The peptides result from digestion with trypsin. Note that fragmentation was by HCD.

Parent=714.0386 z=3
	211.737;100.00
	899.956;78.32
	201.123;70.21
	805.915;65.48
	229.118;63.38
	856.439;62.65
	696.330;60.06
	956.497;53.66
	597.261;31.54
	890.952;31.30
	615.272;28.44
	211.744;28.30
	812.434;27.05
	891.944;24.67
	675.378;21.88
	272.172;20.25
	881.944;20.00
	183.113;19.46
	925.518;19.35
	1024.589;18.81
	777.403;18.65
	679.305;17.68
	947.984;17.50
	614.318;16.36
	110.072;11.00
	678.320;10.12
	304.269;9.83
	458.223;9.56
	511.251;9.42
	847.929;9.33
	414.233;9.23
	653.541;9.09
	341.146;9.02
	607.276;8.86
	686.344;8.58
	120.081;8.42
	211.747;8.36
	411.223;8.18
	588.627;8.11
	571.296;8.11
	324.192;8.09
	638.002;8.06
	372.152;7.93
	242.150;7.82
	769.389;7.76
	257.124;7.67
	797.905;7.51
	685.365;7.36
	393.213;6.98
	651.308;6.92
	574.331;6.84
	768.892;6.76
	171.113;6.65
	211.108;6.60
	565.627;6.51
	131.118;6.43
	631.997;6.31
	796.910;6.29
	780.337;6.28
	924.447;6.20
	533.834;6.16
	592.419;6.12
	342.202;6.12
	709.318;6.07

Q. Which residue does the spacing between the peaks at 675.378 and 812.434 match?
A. They sit 137.056 apart, and that matches histidine (H) (residue mass 137.059).

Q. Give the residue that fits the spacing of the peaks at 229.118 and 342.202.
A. The gap amounts to 113.084; the matching residue is leucine or isoleucine (L/I) at residue mass 113.084.

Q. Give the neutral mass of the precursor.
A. 2139.094 Da; that is (m/z − 1.00728) times 3.

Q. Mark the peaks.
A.
mz,ion
574.33,y(5)
675.38,y(6)
812.43,y(7)
925.52,y(8)
1024.59,y(9)
777.40,y(14)²⁺
805.92,y(15)²⁺
856.44,y(16)²⁺
899.96,y(17)²⁺
956.50,y(18)²⁺
638.00,y(18)³⁺
229.12,b(2)
342.20,b(3)
768.89,y(14)-NH3²⁺
796.91,y(15)-H2O²⁺
847.93,y(16)-NH3²⁺
890.95,y(17)-H2O²⁺
947.98,y(18)-NH3²⁺
211.11,b(2)-H2O
324.19,b(3)-H2O
411.22,b(4)-H2O
201.12,a(2)
242.15,internal LQ
110.07,imm H
769.39,y(14)-NH3²⁺ isotope

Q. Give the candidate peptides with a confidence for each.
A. EVLSTGQGNTEVIHTGTLQR
P(correct): 0.99